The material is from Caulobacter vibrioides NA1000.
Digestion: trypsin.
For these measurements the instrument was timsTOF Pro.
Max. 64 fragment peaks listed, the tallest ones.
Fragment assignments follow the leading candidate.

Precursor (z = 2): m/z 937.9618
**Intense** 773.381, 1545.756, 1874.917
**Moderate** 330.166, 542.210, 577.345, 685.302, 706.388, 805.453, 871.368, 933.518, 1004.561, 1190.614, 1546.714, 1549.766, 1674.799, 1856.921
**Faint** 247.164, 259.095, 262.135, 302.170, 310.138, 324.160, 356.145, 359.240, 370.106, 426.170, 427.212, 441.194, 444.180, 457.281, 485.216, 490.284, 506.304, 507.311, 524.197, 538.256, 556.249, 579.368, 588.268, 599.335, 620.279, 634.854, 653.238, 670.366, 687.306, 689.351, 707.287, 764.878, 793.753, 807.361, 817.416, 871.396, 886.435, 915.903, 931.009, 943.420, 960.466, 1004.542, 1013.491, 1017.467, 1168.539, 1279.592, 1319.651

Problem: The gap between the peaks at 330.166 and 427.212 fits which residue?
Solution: A difference of 97.046 is observed; it matches proline (P), residue mass 97.053.

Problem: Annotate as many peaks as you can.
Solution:
359.24: y3 +LAR
506.30: y4 +F
577.35: y5 +A
706.39: y6 +E
805.45: y7 +V
933.52: y8 +Q
1004.56: y9 +A
1190.61: y11 +GE
1319.65: y12 +E
1545.76: y14 +PE
773.38: y14(2+)
1674.80: y15 +E
330.17: b3 +SLE
427.21: b4 +P
685.30: b6 +EE
871.37: b8 +GE
689.35: y6-NH3
764.88: y14-NH3(2+)
538.26: b5-H2O
302.17: a3
1874.92: precursor
356.15: int EPE
542.21: int PEEGE

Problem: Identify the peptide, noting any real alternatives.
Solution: SLEPEEGEAQVEAFLAR
How sure: 99%